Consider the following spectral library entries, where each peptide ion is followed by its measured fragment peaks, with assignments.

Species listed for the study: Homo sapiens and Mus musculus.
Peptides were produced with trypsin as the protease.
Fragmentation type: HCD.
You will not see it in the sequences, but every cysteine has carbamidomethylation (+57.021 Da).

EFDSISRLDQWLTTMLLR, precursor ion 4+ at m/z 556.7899
[110.07, 43]
[120.08, 471] <F immonium>
[130.06, 290]
[147.11, 62]
[159.07, 51]
[159.09, 999] <W immonium>
[173.13, 95] <int. SI-CO>
[175.07, 77]
[175.12, 143] <y1+>
[184.07, 217]
[185.09, 48]
[187.09, 63]
[201.12, 101] <int. SI>
[205.08, 43]
[205.10, 46]
[215.14, 49] <int. LT>
[231.11, 560]
[231.14, 49]
[249.12, 211] <a2+>
[259.11, 199] <b2-H2O+>
[263.14, 70]
[271.18, 44] <y2-NH3+>
[277.12, 44] <b2+>
[288.20, 103] <y2+>
[334.14, 43] <int. TTM>
[336.70, 47]
[349.71, 44]
[374.13, 109] <b3-H2O+>
[401.29, 323] <y3+>
[443.16, 78]
[461.17, 109] <b4-H2O+>
[472.25, 98] <int. SRLD>
[528.24, 56]
[532.33, 286] <y4+>
[533.32, 54]
[537.27, 51]
[538.96, 65]
[547.26, 50]
[600.31, 130]
[633.38, 408] <y5+>
[672.38, 71]
[686.42, 83]
[690.40, 40]
[698.40, 154]
[704.03, 45]
[713.40, 53]
[734.42, 798] <y6+>
[786.39, 88]
[787.39, 131] <b13-H2O++>
[799.49, 44]
[800.42, 71]
[807.94, 70] <y13-H2O++>
[829.49, 85] <y7-H2O+>
[847.51, 81] <y7+>
[848.49, 48]
[899.46, 42]
[915.46, 127]
[930.47, 52] <b8-H2O+>
[986.50, 42]
[1045.49, 79] <b9-H2O+>
[1063.51, 82] <b9+>
[1101.53, 70]
[1173.56, 109] <b10-H2O+>
[1191.57, 227] <b10+>
Posterior probability: 0.99

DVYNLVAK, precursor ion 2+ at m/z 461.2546
[110.07, 34]
[112.09, 17]
[119.05, 21]
[120.08, 140]
[127.09, 67]
[128.07, 16]
[129.07, 20]
[129.10, 148] <y1-H2O+>
[130.06, 20]
[130.09, 77] <y1-NH3+>
[136.08, 302] <Y immonium>
[142.09, 73]
[143.12, 23] <int. VA-CO>
[145.10, 17]
[147.04, 18]
[147.11, 134] <y1+>
[155.08, 25]
[157.10, 20]
[159.11, 21]
[169.10, 40]
[169.13, 36]
[170.08, 16]
[171.11, 35] <int. VA>
[175.12, 80]
[185.09, 18]
[185.16, 25] <int. LV-CO>
[187.11, 999] <a2+>
[197.13, 19]
[200.14, 30] <y2-H2O+>
[201.12, 22] <y2-NH3+>
[213.16, 18] <int. LV>
[215.10, 98] <b2+>
[215.14, 18]
[218.15, 120] <y2+>
[219.15, 17]
[228.14, 43] <int. NL>
[232.14, 22]
[234.15, 44]
[244.17, 23]
[272.14, 27]
[278.11, 160] <int. YN>
[289.16, 35]
[317.22, 60] <y3+>
[327.20, 24] <int. NLV>
[347.23, 25]
[367.71, 43]
[391.20, 171] <int. YNL>
[398.24, 19] <int. NLVA>
[418.20, 21]
[430.31, 48] <y4+>
[443.24, 26]
[452.25, 33] <prec-H2O++>
[490.26, 41] <int. VYNL>
[538.30, 64]
[544.35, 95] <y5+>
[561.30, 17]
[589.29, 16]
[635.33, 38]
[637.37, 30]
[646.34, 17]
[676.30, 21]
[707.41, 405] <y6+>
[734.42, 29]
[806.45, 51]
Posterior probability: 0.99

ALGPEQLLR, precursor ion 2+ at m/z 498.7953
[110.07, 103]
[120.08, 290]
[127.09, 231] <int. GP-CO>
[129.10, 156]
[130.09, 65]
[136.08, 112]
[141.10, 80]
[143.12, 37] <int. LG-CO>
[147.11, 89]
[155.08, 137] <int. GP>
[157.13, 559] <a2+>
[169.10, 62]
[171.11, 41] <int. LG>
[175.09, 52]
[175.12, 222] <y1+>
[183.15, 91]
[185.13, 157] <b2+>
[186.12, 395]
[199.11, 35] <int. PE-CO>
[199.18, 55]
[201.12, 127]
[203.08, 44]
[211.14, 48]
[214.12, 52]
[227.10, 44] <int. PE>
[229.12, 48]
[233.13, 75]
[233.16, 82]
[234.13, 42]
[242.15, 43] <b3+>
[261.12, 63]
[284.12, 46] <int. GPE>
[288.20, 68] <y2+>
[378.22, 321] <y6++>
[391.22, 89]
[401.29, 81] <y3+>
[406.74, 151] <y7++>
[468.27, 85]
[482.76, 46]
[503.33, 36]
[520.33, 65]
[521.33, 87]
[529.35, 193] <y4+>
[539.30, 42]
[595.84, 37]
[620.32, 37]
[621.32, 62]
[632.37, 48]
[640.38, 63] <y5-H2O+>
[658.39, 234] <y5+>
[683.39, 62]
[684.39, 125]
[733.41, 44]
[734.40, 120]
[755.44, 209] <y6+>
[779.44, 80]
[780.44, 141]
[781.44, 474]
[785.52, 49]
[795.43, 36]
[796.38, 55]
[812.46, 999] <y7+>
[908.48, 72]
[1037.52, 86]
Posterior probability: 0.99